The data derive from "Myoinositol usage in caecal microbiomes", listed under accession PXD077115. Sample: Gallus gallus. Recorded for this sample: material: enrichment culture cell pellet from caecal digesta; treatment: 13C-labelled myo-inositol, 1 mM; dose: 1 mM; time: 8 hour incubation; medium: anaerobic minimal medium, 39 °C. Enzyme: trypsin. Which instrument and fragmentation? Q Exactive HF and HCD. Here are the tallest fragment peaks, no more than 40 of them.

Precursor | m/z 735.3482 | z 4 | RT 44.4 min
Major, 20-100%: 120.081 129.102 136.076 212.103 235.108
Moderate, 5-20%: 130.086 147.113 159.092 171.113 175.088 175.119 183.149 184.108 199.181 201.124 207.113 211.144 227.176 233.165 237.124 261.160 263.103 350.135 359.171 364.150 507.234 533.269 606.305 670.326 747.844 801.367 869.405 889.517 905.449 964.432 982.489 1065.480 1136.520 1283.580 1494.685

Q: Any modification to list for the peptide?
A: None to report.

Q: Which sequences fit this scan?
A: DFTYDKVLFSDLPNFATYMHNSGQK, probability 99%

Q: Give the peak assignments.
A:
  120.081 immonium F
  235.108 a2
  129.102 y1-H2O
  212.103 int. PN
  136.076 immonium Y
  1065.480 y9
  670.326 y6
  869.405 b7
  147.113 y1
  1136.520 y10
  263.103 b2
  233.165 int. LF-CO
  964.432 y8
  801.367 y7
  359.171 int. PNF
  533.269 y5
  747.844 y13++
  982.489 b8
  183.149 int. LP-CO
  261.160 int. LF
  350.135 int. FSD
  130.086 y1-NH3
  1494.685 y13
  211.144 int. LP
  1283.580 y11
  364.150 b3
  184.108 int. PN-CO

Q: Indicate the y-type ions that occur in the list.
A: y1, y5, y6, y7, y8, y9, y10, y11 and y13.

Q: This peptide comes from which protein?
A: alpha-glucosidase (SI, A0A8V0X7U5), residues 378 to 402.